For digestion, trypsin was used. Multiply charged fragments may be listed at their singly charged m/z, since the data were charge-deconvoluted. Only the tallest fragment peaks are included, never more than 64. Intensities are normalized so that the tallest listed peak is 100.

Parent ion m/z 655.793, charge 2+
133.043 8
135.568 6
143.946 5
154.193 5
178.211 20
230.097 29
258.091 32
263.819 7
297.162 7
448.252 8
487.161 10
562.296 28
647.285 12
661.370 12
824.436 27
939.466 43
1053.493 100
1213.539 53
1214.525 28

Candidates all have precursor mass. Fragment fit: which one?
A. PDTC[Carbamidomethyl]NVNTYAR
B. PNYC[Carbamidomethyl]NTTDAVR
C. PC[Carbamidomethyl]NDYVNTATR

C, PC[Carbamidomethyl]NDYVNTATR.

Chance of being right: 0.99
Fragment matches:
- 133.043: immonium C(cam)
- 230.097: a2
- 258.091: b2
- 448.252: y4
- 487.161: b4
- 562.296: y5
- 647.285: precursor-NH3++
- 661.370: y6
- 824.436: y7
- 939.466: y8
- 1053.493: y9
- 1213.539: y10